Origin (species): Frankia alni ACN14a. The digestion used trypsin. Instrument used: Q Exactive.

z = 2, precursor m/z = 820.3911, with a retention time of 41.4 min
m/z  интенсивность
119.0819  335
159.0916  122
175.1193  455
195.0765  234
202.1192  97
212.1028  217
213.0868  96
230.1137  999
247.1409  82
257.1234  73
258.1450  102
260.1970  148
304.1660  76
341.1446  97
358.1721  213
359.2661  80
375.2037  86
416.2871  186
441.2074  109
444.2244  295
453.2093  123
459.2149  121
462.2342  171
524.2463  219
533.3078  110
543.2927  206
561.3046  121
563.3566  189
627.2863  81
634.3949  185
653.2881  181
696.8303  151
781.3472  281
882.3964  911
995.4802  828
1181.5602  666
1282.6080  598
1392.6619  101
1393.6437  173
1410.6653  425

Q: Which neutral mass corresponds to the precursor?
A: 1638.768 Da, which is the difference m/z − 1.00728 multiplied by 2.

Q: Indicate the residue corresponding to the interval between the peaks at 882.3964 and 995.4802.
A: The residue matching the gap of 113.0838 is leucine or isoleucine (L/I), residue mass 113.0841.

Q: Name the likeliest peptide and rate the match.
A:
1) TQQTWLTQEAYDR (99%)

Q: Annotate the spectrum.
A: 230.1137: b2 | 882.3964: y7 | 995.4802: y8 | 1181.5602: y9 | 1282.6080: y10 | 175.1193: y1 | 1410.6653: y11 | 781.3472: y6 | 524.2463: y4 | 212.1028: b2-H2O | 358.1721: b3 | 653.2881: y5 | 1393.6437: y11-NH3 | 696.8303: y11-H2O^2+ | 453.2093: y3 | 159.0916: imm. W | 459.2149: b4 | 441.2074: b4-H2O | 1392.6619: y11-H2O | 202.1192: a2 | 341.1446: b3-NH3 | 213.0868: b2-NH3 | 627.2863: b5-H2O | 257.1234: int(QQ)

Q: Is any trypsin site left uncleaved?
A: Missed cleavages: none.

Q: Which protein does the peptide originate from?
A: Transcription elongation factor GreA (greA, Q0RCI8), residues 5 to 17.

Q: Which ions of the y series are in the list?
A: y1, y3, y4, y5, y6, y7, y8, y9, y10 and y11.